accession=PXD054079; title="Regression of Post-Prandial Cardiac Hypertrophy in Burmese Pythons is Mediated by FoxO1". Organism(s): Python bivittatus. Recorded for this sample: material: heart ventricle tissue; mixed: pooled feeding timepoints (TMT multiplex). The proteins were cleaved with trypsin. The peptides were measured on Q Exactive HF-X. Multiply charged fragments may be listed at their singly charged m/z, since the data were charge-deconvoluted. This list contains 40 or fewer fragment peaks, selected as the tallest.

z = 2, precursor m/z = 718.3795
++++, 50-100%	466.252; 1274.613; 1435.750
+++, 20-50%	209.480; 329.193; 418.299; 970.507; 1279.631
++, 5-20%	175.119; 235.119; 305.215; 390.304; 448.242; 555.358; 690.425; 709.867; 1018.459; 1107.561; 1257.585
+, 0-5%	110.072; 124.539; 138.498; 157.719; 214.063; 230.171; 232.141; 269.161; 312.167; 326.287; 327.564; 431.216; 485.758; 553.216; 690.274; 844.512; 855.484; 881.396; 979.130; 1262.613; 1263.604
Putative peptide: [TMTpro]-IHYHDHPGR
Est. probability: 99%
Modifications: a TMTpro tag on the N-terminus; Molecular formula: C58[13C]7H95N19[15N]2O16; Monoisotopic mass: 1434.7441 Da; Organism: Python bivittatus; Residues whose order the peaks leave open: Y3-H4
Labelled peaks: {"175.119": "y1", "232.141": "y2", "329.193": "y3", "466.252": "y4", "881.396": "y7", "1018.459": "y8", "418.299": "b1", "555.358": "b2", "855.484": "b4", "970.507": "b5", "485.758": "b5^2", "1107.561": "b6", "312.167": "y3-17", "448.242": "y4-18", "390.304": "a1", "690.425": "a3", "709.867": "prec-17^2", "1435.750": "prec", "235.119": "internal-HP", "553.216": "internal-HYHD", "110.072": "imm H", "305.215": "intact tag"}